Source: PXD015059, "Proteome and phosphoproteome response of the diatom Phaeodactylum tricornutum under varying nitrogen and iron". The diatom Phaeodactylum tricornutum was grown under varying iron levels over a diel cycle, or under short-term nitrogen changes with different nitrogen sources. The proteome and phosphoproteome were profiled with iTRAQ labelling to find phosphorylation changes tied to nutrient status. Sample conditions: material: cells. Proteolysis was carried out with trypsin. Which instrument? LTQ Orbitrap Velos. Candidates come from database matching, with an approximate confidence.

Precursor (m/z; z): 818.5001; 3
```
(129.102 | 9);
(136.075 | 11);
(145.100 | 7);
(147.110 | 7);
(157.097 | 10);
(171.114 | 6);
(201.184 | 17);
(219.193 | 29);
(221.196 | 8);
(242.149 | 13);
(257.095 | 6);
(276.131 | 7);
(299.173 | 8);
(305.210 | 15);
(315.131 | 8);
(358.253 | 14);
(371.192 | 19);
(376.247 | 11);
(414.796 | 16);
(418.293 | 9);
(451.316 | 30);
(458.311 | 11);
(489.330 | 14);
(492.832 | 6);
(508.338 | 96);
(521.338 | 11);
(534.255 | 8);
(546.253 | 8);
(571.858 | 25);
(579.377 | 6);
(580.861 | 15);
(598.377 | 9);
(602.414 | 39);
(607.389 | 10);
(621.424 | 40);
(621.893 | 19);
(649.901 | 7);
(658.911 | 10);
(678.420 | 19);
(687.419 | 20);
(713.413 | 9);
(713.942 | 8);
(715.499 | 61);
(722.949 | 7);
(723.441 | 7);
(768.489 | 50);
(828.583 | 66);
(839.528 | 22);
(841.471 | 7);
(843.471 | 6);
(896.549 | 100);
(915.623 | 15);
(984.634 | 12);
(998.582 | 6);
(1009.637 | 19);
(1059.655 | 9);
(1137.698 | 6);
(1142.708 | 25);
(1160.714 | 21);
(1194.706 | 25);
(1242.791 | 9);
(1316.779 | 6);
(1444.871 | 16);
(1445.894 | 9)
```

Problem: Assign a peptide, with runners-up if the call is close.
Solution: (+304.21)-ALLLLSSGTVGGAIGAFLGK(+304.21) [near certain, 99%]

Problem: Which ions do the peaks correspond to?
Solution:
129.102 int. VG-CO
157.097 int. VG
171.114 int. IG
242.149 int. GAI
276.131 int. GAF
299.173 int. GGAI
305.210 cleaved tag
376.247 b1
451.316 y1
489.330 b2
508.338 y2
602.414 b3
621.424 y3
715.499 b4
768.489 y4
828.583 b5
839.528 y5
896.549 y6
915.623 b6
984.634 b7-H2O
1009.637 y7
1059.655 b8
1137.698 y9
1142.708 b9-H2O
1160.714 b9
1194.706 y10
1444.871 b13

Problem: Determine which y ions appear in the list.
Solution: y1, y2, y3, y4, y5, y6, y7, y9 and y10.

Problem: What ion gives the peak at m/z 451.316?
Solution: m/z: 451.316 | Ion: y1 | Description: the last residue (K), charge 1+

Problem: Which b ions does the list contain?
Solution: b1, b2, b3, b4, b5, b6, b8, b9 and b13.